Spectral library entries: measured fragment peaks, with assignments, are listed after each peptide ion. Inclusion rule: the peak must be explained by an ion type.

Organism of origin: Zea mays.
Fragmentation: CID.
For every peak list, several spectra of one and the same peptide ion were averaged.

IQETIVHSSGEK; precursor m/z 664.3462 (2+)
242.143,25.6% <b2>
371.185,21.9% <b3>
420.204,11.6% <y4>
454.226,9.1% <b4-H2O>
472.233,12.3% <b4>
507.234,33.5% <y5>
534.757,11.3% <y10-H2O++>
543.764,24.0% <y10++>
567.307,13.4% <b5-H2O>
585.316,11.3% <b5>
598.789,52.1% <y11-H2O++>
599.284,53.6% <y11-NH3++>
607.797,54.3% <y11++>
626.286,5.6% <y6-H2O>
644.292,57.9% <y6>
655.333,20.8% <prec-H2O++>
684.388,11.0% <b6>
743.357,69.0% <y7>
821.444,8.7% <b7>
856.439,49.3% <y8>
957.487,54.2% <y9>
1068.508,11.0% <y10-H2O>
1086.529,100.0% <y10>
1197.552,5.9% <y11-NH3>
1198.561,7.2% <y11-NH3 M+1>
1214.590,8.1% <y11>
Assignment confidence: 99%

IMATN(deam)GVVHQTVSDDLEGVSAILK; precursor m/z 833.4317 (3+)
217.132,16.0% <a2>
316.161,15.5% <b3>
373.276,10.7% <y3>
531.349,12.6% <y5>
532.236,13.6% <b5>
617.813,9.7% <b12-H2O++>
626.802,7.7% <b12++>
630.408,11.6% <y6>
687.428,40.6% <y7>
785.347,21.8% <b15++>
795.725,18.8% <y23+++>
816.471,51.4% <y8>
827.420,12.0% <prec-H2O+++>
827.757,32.5% <prec-NH3+++>
841.897,18.2% <b16++>
856.430,6.5% <y16++>
856.930,9.2% <y16++ M+1>
929.563,11.5% <y9>
1041.521,20.7% <y20++>
1042.031,33.6% <y20++ M+1>
1083.054,12.0% <y21-H2O++>
1092.042,32.0% <y21++>
1092.552,59.5% <y21++ M+1>
1118.577,12.1% <y22-H2O++>
1127.565,100.0% <y22++>
1159.607,9.1% <y11>
1193.083,29.4% <y23++>
Assignment confidence: 85%
Competing matches: IMATNGVVHQ(deam)TVSDDLEGVSAILK (prob. 10%)

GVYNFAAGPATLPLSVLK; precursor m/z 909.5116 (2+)
260.192,6.2% <y2>
262.114,4.5% <NF internal>
278.108,11.5% <YN internal>
320.155,7.6% <b3>
333.150,6.3% <NFA internal>
359.259,4.4% <y3>
404.186,5.9% <NFAA internal>
425.175,9.9% <YNF internal>
434.197,16.1% <b4>
446.290,9.1% <y4>
496.211,8.0% <YNFA internal>
553.268,20.8% <a5>
564.237,20.7% <b5-NH3>
581.263,41.0% <b5>
624.305,16.2% <a6>
635.273,35.3% <b6-NH3>
652.300,37.8% <b6>
656.425,63.9% <y6>
692.904,6.1% <y14++>
695.341,17.5% <a7>
705.326,5.7% <b7-H2O>
706.310,36.6% <b7-NH3>
723.336,50.0% <b7>
749.924,8.0% <y15++>
752.362,9.0% <a8>
762.347,5.3% <b8-H2O>
763.331,22.4% <b8-NH3>
769.508,19.5% <y7>
780.357,39.2% <b8>
831.456,12.9% <y16++>
870.554,15.9% <y8>
900.494,10.2% <prec-H2O++>
900.991,22.0% <prec-NH3++>
941.591,4.7% <y9>
948.445,7.0% <b10>
1038.643,73.9% <y10>
1049.493,6.6% <b11>
1095.664,100.0% <y11>
1144.565,6.9% <b12-H2O>
1162.574,9.8% <b12>
1166.700,59.0% <y12>
1237.736,39.2% <y13>
1384.805,7.6% <y14>
Assignment confidence: 99%

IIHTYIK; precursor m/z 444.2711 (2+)
260.193,10.3% <y2>
331.182,20.7% <y5++>
364.229,24.0% <b3>
384.163,14.5% <HTY-H2O internal>
402.170,18.0% <HTY internal>
423.254,25.1% <y3>
447.258,16.8% <b4-H2O>
465.270,11.5% <b4>
506.288,5.6% <y4-H2O>
524.294,45.0% <y4>
525.306,10.8% <y4 M+1>
600.343,8.3% <a5>
610.322,17.9% <b5-H2O>
611.333,4.6% <b5-H2O M+1>
628.338,12.9% <b5>
643.349,26.0% <y5-H2O>
661.356,100.0% <y5>
774.436,23.9% <y6>
Assignment confidence: 99%